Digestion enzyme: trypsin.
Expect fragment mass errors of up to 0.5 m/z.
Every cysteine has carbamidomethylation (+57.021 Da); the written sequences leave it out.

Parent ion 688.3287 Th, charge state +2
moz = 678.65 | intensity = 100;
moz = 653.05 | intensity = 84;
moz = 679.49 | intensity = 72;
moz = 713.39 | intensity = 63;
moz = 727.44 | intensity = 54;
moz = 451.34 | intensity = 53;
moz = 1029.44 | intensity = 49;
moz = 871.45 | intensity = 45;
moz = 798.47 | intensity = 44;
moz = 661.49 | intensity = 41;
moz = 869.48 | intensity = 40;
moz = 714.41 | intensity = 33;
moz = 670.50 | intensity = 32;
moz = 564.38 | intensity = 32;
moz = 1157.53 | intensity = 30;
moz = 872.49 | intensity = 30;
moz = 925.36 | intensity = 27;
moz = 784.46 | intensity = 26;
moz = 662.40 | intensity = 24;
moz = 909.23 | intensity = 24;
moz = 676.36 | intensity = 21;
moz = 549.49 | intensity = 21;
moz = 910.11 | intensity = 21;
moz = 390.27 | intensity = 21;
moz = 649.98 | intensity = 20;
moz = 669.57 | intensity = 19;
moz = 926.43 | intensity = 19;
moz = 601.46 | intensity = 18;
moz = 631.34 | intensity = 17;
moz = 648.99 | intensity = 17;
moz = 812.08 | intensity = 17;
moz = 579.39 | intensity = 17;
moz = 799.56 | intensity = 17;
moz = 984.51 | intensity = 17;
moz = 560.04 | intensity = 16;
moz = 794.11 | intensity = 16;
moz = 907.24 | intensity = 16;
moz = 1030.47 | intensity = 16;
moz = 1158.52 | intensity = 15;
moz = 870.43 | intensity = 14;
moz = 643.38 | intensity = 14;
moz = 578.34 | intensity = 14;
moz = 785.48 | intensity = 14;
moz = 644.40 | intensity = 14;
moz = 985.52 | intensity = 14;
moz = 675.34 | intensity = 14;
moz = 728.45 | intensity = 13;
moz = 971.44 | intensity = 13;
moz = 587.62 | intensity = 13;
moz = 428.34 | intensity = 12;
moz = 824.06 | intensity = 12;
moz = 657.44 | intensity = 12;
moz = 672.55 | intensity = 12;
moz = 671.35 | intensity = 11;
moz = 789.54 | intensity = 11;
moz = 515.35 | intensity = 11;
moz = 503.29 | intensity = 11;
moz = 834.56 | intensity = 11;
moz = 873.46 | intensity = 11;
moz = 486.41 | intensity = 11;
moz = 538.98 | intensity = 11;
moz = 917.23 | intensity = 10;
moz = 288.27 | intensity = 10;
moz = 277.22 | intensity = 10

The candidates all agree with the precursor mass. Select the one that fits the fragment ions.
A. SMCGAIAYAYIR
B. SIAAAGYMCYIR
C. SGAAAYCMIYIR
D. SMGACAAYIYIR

D (SMGACAAYIYIR). Totals of matched b and y ions: 7 for A, 4 for B, 7 for C and 15 for D.

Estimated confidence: 0.99
Assigned peaks: 288.27 is y2, 451.34 is y3, 515.35 is y8^2+, 564.38 is y4, 578.34 is b6, 579.39 is y10^2+, 631.34 is b7-H2O, 727.44 is y5, 728.45 is y5 isotope, 798.47 is y6, 799.56 is y6 isotope, 869.48 is y7, 870.43 is y7 isotope, 925.36 is b9, 926.43 is b9 isotope, 1029.44 is y8, 1030.47 is y8 isotope, 1157.53 is y10, 1158.52 is y10 isotope